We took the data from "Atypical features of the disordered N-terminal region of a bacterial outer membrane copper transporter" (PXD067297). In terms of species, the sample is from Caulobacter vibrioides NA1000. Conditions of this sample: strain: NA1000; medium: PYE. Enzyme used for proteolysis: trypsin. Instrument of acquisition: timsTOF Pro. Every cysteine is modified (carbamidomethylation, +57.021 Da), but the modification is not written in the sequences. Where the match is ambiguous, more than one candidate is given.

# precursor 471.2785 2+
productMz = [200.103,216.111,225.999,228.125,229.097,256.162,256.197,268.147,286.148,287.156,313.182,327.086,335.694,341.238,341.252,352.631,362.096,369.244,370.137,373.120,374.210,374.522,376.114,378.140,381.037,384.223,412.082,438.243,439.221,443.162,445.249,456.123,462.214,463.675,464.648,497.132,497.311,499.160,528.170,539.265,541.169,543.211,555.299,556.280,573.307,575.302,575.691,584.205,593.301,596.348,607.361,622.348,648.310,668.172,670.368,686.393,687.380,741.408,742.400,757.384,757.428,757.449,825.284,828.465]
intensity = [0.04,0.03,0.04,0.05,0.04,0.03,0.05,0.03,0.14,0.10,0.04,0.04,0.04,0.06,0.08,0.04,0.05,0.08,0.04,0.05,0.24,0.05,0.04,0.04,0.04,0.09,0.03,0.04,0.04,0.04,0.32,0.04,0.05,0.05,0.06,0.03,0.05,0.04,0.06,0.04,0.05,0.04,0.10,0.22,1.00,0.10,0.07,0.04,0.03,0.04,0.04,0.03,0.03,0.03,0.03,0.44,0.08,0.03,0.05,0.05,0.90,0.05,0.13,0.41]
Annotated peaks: 374.21 [y_4] | 445.25 [y_5] | 573.31 [y_6] | 287.16 [y_6(2+)] | 686.39 [y_7] | 757.43 [y_8] | 828.47 [y_9] | 256.16 [b_3] | 369.24 [b_4] | 497.31 [b_5] | 286.15 [y_3-NH3] | 556.28 [y_6-NH3] | 622.35 [b_7-NH3] | 341.25 [a_4] | 200.10 [internal QA] | 384.22 [internal AAIQ]
Sequence: LAAIQAAAGR - 99%
Modified residues: none; Calculated mass: 940.5454 Da; Precursor mass error: -3.1 ppm; Explained intensity: 65%; Source protein: L-threonine dehydratase catabolic TdcB (CCNA_03750, A0A0H3CE74); Observed mass: 940.542 Da; Order not shown by the fragments: A7-R10